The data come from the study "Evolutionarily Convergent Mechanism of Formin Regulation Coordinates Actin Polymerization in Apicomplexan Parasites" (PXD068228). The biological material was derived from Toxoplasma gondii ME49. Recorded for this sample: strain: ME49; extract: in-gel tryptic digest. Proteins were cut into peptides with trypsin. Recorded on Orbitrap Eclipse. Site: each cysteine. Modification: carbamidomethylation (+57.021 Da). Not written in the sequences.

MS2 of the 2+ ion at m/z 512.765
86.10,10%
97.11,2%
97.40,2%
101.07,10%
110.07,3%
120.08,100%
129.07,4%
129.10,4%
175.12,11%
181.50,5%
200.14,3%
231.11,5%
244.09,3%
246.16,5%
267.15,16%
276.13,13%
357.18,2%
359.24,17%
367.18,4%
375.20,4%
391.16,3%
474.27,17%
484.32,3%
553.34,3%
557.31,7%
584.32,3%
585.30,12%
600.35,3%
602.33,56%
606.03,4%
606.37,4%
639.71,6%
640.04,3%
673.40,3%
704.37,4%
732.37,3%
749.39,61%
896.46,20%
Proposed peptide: GAFFQDLAR
Conf.: 99%
Mods: none | Bond coverage: 7 of 8 | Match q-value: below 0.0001 | Protein: Micro-fibrillar-associated protein 1 (TGME49_214590, A0A125YVK8) | Residues whose order the peaks leave open: G1-A2
Interpreted peaks: 120.08 [F immonium]; 749.39 [y6]; 602.33 [y5]; 896.46 [y7]; 474.27 [y4]; 359.24 [y3]; 276.13 [b3]; 585.30 [y5-NH3]; 175.12 [y1]; 86.10 [L/I immonium]; 101.07 [a2]; 246.16 [y2]; 375.20 [y6++]; 129.07 [b2]; 584.32 [y5-H2O]; 391.16 [internal-FQD]; 244.09 [internal-QD]; 357.18 [internal-QDL]